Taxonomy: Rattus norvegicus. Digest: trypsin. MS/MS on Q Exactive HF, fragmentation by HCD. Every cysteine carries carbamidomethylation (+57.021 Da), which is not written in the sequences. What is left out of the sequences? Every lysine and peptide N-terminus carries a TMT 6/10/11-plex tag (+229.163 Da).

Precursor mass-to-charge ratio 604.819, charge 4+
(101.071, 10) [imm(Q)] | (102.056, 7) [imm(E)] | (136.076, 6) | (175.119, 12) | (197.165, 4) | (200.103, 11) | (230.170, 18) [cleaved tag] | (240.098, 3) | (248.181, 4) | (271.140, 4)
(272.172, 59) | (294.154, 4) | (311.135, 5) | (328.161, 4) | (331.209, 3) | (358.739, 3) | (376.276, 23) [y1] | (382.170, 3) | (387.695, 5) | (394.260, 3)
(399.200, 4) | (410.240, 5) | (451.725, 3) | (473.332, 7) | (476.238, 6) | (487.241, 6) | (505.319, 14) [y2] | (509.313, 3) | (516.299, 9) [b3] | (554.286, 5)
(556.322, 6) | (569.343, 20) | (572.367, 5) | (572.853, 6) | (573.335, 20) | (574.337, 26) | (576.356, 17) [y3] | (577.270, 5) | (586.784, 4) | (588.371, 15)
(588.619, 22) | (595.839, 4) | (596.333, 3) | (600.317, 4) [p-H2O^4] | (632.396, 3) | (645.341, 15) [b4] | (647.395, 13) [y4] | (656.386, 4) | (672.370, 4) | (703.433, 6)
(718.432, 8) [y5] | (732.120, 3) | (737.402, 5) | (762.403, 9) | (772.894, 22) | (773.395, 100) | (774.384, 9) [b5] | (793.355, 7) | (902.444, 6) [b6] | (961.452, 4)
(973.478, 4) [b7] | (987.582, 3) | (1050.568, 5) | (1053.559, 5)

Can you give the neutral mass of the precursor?
Mass (neutral) 2415.247 Da, computed as (m/z − 1.00728) × 4.

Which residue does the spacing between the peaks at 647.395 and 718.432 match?
The spacing comes out at 71.037. That corresponds to alanine (A), residue mass 71.037.

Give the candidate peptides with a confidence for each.
QSAEEQAQAQAQAQAAAEK 99%